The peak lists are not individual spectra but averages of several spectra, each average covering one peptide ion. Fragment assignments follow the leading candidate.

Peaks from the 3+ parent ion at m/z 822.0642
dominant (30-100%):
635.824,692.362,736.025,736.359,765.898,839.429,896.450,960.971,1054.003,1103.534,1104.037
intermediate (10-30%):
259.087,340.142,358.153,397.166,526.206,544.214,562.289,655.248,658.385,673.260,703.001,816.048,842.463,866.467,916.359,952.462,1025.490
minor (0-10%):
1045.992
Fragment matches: 658.39 is y6, 866.47 is y8, 562.29 is y11++, 635.82 is y12++, 692.36 is y13++, 765.90 is y14++, 839.43 is y15++, 896.45 is y16++, 960.97 is y17++, 1025.49 is y18++, 1054.00 is y19++, 703.00 is y19+++, 1103.53 is y20++, 736.03 is y20+++, 259.09 is b2, 358.15 is b3, 544.21 is b5, 673.26 is b6, 952.46 is y17-NH3++, 340.14 is b3-H2O, 397.17 is b4-H2O, 526.21 is b5-H2O, 655.25 is b6-H2O, 916.36 is b8-H2O, 816.05 is precursor-H2O+++, 736.36 is y20+++ 13C, 1104.04 is y20++ 13C
Proposed sequence: EEVGEENFFLFGAEAHEIAGLR
Certainty: confident
Formula: C111H162N28O36
Calculated monoisotopic mass: 2463.1707 Da
Matched intensity: 97%
Stretches of unproven order: G12-E14, A15-H16, E17-R22

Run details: The analysed material came from Zea mays. These are CID spectra.